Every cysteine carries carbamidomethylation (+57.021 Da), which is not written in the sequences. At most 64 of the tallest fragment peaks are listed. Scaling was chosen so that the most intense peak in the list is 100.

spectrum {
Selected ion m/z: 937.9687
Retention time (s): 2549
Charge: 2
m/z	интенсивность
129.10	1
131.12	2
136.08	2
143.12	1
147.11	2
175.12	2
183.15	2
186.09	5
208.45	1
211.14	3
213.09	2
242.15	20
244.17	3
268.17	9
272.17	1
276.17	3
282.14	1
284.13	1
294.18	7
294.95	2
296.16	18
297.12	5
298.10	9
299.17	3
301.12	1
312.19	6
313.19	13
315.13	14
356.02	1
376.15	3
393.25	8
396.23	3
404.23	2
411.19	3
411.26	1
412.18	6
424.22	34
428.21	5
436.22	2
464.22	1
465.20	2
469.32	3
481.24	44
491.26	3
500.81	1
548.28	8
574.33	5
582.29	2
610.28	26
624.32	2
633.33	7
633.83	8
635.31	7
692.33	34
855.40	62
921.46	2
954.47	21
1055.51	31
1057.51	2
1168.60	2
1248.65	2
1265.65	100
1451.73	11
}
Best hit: [Gln->pyro-Glu]-QALQGEPLTVYGSGSQTR [99%]
Elemental formula: C80H127N23O29
Theoretical neutral mass: 1873.9170 Da
Precursor mass error: +3.1 ppm
Cleavages seen: 15 of 17
Protein: UDP-glucuronic acid decarboxylase 1 (UXS1, Q8NBZ7)
Organism: Homo sapiens
Precursor neutral mass: 1873.923 Da
Order not fixed by the main ion series: Q1-L3
Matched peaks: 1265.65 y12, 855.40 y8, 481.24 b5, 424.22 b4, 692.33 y7, 1055.51 y10, 610.28 b6, 954.47 y9, 242.15 int. LQ, 296.16 b3, 315.13 int. QGE, 313.19 int. ALQ, 1451.73 y14, 268.17 a3, 633.83 y12++ 13C, 548.28 y5, 294.18 int. PLT-H2O, 633.33 y12++, 635.31 y6, 312.19 int. PLT, 412.18 int. QGEP, 297.12 int. QGE-H2O, 428.21 int. LQGE, 186.09 int. QG, 574.33 int. PLTVY, 211.14 int. PL, 396.23 a4, 276.17 y2, 491.26 y4, 299.17 int. LQG, 1168.60 y11, 175.12 y1, 582.29 a6, 404.23 y3, 183.15 int. PL-CO, 136.08 Imm-Y, 624.32 y12-H2O++, 464.22 b5-NH3, 284.13 int. GEP, 411.26 int. PLTV

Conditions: Biological source: Homo sapiens. Dissociation method: HCD.